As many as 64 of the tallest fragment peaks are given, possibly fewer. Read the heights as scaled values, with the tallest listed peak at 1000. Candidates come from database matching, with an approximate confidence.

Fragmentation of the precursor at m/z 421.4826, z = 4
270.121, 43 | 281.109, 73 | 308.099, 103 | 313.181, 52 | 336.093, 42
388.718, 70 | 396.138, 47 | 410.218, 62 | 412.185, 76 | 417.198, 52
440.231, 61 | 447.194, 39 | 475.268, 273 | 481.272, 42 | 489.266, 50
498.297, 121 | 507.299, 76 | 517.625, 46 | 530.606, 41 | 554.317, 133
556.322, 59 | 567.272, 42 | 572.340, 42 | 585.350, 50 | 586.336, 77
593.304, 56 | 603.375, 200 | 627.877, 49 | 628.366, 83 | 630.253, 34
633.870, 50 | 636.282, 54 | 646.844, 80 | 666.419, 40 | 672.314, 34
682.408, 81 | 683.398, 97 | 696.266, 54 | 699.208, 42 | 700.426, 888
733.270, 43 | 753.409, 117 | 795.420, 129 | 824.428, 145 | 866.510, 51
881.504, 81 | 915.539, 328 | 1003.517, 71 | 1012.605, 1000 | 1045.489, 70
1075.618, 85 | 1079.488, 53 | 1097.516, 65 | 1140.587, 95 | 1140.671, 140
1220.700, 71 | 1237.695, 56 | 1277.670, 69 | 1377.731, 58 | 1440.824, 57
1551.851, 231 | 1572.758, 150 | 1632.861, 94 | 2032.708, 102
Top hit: NQWNKPSKPKTNLK (0.99)
Modified residues: none; Chemical formula: C75H123N23O21; Calculated mass: 1681.9264 Da; Share of listed intensity explained: 56%; Bonds covered: 8 of 13; Organism: Rattus norvegicus; Residues the ladder does not order: N1-Q2, S7-K8, T11-K14
What each peak is:
313.181,int KPS
475.268,y4+
498.297,y9-NH3++
554.317,int PKTNL
585.350,y5-H2O+
586.336,y5-NH3+
603.375,y5+
627.877,y11++
646.844,b11-NH3++
682.408,y6-H2O+
683.398,y6-NH3+
700.426,y6+
915.539,y8+
1012.605,y9+
1140.671,y10+
1237.695,y11-NH3+
1440.824,y12+
1551.851,y13-NH3+

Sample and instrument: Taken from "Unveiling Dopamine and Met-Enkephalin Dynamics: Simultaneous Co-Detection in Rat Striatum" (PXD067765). Sample source (organism): Rattus norvegicus. Experimental condition: material: striatal slice releasate; extract: C18 microbead capture. No digest: the peptides were measured without adding a protease. Mass spectrometer used: timsTOF Pro 2.